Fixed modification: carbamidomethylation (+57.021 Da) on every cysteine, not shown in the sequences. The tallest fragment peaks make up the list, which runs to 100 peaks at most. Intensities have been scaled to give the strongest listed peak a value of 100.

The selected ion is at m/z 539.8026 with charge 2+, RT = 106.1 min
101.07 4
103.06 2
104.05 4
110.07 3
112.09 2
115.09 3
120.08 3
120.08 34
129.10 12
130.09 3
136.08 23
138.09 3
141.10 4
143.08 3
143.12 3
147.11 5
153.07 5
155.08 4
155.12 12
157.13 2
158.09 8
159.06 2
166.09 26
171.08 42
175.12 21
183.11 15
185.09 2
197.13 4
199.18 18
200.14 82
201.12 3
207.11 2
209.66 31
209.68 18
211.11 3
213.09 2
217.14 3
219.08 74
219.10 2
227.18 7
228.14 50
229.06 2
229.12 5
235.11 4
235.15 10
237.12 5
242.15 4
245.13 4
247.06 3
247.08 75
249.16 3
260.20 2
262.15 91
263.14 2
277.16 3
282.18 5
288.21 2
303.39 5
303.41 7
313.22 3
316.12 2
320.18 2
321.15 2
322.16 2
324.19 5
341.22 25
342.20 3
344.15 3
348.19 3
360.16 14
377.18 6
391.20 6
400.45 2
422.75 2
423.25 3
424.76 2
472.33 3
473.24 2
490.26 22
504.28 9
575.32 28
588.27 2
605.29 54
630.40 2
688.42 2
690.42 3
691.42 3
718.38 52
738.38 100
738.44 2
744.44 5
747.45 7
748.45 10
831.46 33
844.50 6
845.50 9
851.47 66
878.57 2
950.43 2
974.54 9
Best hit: NLIYALESR (confident, 99%)
PTMs: none | Molecular formula: C48H79N13O15 | Monoisotopic mass: 1077.5819 Da | Mass error: +8.1 ppm | Matched intensity: 44% | Backbone bonds with an ion: 7 of 8 | Observed mass: 1077.591 Da
Fragment assignments:
175.12 y1
262.15 y2
391.20 y3
738.38 y6
851.47 y7
228.14 b2
341.22 b3
504.28 b4
575.32 b5
158.09 y1-NH3
245.13 y2-NH3
211.11 b2-NH3
324.19 b3-NH3
200.14 a2
313.22 a3
199.18 internal LI-CO
207.11 internal YA-CO
227.18 internal LI
235.11 internal YA
249.16 internal IY-CO
277.16 internal IY
348.19 internal IYA
112.09 imm. R-NH3
136.08 imm. Y
Probable co-eluting peptide: DMLIDLDSR/2 at m/z 539.27, with b2 247.08, b3 360.16, y3 377.18, y4 490.26, b5 588.27, y5 605.29, y6 718.38, y7 831.46

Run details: The sample analysed here came from Drosophila melanogaster. The protease here was trypsin. Ions fragmented via HCD.